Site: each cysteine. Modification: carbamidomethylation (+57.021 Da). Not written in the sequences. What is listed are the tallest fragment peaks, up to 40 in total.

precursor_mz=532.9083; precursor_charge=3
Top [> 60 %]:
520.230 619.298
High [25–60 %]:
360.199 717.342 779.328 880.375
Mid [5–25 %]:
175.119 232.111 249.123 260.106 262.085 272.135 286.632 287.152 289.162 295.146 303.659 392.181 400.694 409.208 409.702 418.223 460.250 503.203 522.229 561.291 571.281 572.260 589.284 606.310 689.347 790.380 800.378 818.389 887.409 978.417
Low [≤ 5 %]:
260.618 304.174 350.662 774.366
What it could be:
- FRNNGQTCVCANR (99%)
PTMs: only the fixed ones
Formula: C62H101N25O21S2
Precursor error: -0.9 ppm
Cleavages seen: 10 of 12
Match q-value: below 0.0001
Neutral mass: 1595.703 Da
Stretches of unproven order: F1-R2, N4-G5
Annotated peaks:
- y4, 520.230
- y5, 619.298
- y6, 779.328
- b6, 717.342
- y7, 880.375
- y3, 360.199
- b5, 589.284
- y1, 175.119
- b5²⁺, 295.146
- y4-NH3, 503.203
- y2, 289.162
- a6, 689.347
- b7-H2O²⁺, 400.694
- int CV-CO, 232.111
- a5, 561.291
- y2-NH3, 272.135
- b7-H2O, 800.378
- b7, 818.389
- b2-NH3, 287.152
- b7²⁺, 409.702
- b5-NH3, 572.260
- b5-NH3²⁺, 286.632
- b8, 978.417
- int CV, 260.106
- int TC, 262.085
- b3, 418.223
- b2, 304.174
- y4²⁺, 260.618
- b6-NH3²⁺, 350.662

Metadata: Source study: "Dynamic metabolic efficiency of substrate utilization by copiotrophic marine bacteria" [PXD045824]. The study's record names Alteromonas macleodii and Ruegeria pomeroyi DSS-3. Proteolytic enzyme: trypsin. Mass spectrometer used: Orbitrap Fusion.